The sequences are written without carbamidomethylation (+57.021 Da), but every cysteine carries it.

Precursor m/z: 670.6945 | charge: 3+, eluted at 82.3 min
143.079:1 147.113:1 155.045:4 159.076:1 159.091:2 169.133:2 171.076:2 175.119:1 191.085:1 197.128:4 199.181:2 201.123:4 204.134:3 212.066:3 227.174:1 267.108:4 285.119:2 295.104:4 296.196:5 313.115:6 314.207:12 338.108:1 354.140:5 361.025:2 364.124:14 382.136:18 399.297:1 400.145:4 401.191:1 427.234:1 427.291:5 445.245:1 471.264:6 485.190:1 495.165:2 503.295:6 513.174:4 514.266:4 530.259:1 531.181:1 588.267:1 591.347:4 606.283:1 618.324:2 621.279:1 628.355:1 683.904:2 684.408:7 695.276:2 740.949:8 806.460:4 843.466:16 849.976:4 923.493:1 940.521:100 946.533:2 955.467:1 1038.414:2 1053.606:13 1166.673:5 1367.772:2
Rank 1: GN[Ammonia-loss]GTSMISLIIPPKDQISR - 0.70; else anything else - 0.30
Precursor neutral mass: 2009.062 Da
Matched peaks:
143.079 1 unknown
147.113 1 unknown
155.045 4 b2
159.076 1 internal GT
159.091 2 unknown
169.133 2 unknown
171.076 2 unknown
175.119 1 y1
191.085 1 unknown
197.128 4 unknown
199.181 2 internal LI-CO
201.123 4 internal IS
204.134 3 unknown
212.066 3 b3
227.174 1 internal LI
267.108 4 unknown
285.119 2 a4
295.104 4 b4-H2O
296.196 5 internal ISL-H2O
313.115 6 b4
314.207 12 internal ISL
338.108 1 unknown
354.140 5 unknown
361.025 2 unknown
364.124 14 unknown
382.136 18 b5-H2O
399.297 1 unknown
400.145 4 b5
401.191 1 unknown
427.234 1 unknown
427.291 5 internal ISLI
445.245 1 internal MISL
471.264 6 unknown
485.190 1 unknown
495.165 2 unknown
503.295 6 y4
513.174 4 b6-H2O
514.266 4 unknown
530.259 1 unknown
531.181 1 b6
588.267 1 unknown
591.347 4 unknown
606.283 1 unknown
618.324 2 y5
621.279 1 unknown
628.355 1 unknown
683.904 2 y12 2+
684.408 7 unknown
695.276 2 unknown
740.949 8 unknown
806.460 4 unknown
843.466 16 y7
849.976 4 unknown
923.493 1 y8-NH3
940.521 100 y8
946.533 2 unknown
955.467 1 unknown
1038.414 2 unknown
1053.606 13 y9
1166.673 5 y10
1367.772 2 unknown

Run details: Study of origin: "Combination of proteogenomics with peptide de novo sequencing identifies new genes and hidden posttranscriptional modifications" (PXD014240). The sample analysed here came from Sordaria macrospora. Sample conditions: strain: R19027 (wild type); genotype: wild type; genome: PRJNA391581; material: mycelium; time: 7 days; medium: BMM liquid medium; method: trypsin digestion, pH 8. The peptides come from proteins digested with trypsin.